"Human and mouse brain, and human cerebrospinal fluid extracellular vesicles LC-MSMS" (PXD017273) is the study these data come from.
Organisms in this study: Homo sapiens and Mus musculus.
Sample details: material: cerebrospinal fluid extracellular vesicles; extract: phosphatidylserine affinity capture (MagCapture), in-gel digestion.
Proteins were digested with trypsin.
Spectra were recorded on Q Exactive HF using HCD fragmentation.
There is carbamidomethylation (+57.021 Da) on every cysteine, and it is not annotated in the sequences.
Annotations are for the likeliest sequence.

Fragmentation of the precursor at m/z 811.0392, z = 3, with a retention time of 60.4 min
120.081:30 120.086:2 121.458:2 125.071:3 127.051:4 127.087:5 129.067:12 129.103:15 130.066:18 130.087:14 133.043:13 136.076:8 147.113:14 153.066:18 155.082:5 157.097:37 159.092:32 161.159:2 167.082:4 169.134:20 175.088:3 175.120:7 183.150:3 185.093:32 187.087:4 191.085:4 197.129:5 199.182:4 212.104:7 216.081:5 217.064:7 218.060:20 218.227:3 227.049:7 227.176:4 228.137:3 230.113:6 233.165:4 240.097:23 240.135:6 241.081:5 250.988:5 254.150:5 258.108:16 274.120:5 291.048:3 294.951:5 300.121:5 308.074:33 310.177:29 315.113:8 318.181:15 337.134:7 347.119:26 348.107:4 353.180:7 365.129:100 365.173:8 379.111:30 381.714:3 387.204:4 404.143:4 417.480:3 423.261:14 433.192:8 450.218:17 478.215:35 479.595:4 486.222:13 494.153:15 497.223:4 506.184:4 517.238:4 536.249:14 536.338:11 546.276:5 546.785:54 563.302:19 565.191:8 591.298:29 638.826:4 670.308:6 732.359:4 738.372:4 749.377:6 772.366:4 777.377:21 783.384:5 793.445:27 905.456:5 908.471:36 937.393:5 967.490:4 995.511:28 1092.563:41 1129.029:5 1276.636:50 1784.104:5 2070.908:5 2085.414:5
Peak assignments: 147.113 (y1 +K), 310.177 (y2 +Y), 423.261 (y3 +L), 536.338 (y4 +L), 793.445 (y7 +GAE), 908.471 (y8 +N[Deamidated]), 995.511 (y9 +S), 1092.563 (y10 +P), 546.785 (y10++), 1276.636 (y12 +PS), 638.826 (y12++), 218.060 (b2 +CG), 365.129 (b3 +F), 478.215 (b4 +L), 591.298 (b5 +L), 777.377 (b6 +W), 129.103 (y1-H2O), 130.087 (y1-NH3), 347.119 (b3-H2O), 133.043 (a1), 337.134 (a3), 450.218 (a4), 563.302 (a5), 749.377 (a6), 129.067 (internal GA), 157.097 (internal PS-CO), 167.082 (internal PS-H2O), 185.093 (internal PS), 199.182 (internal LL-CO), 227.176 (internal LL), 240.097 (internal GAE-H2O), 258.108 (internal GAE), 300.121 (internal PSN[Deamidated]), 308.074 (internal CM[Oxidation]), 318.181 (internal GFL), 353.180 (internal APSP), 379.111 (internal CM[Oxidation]A), 494.153 (internal WCM[Oxidation]), 565.191 (internal WCM[Oxidation]A), 120.081 (imm. F), 136.076 (imm. Y), 159.092 (imm. W)
Ranked matches:
1. CGFLLWCM[Oxidation]APSPSN[Deamidated]GAELLYK (confidence 99%)
Modifications: oxidation on M8 and deamidation on N14
Backbone bonds with an ion: 14 of 20
Species: Homo sapiens
Measured neutral mass: 2430.096 Da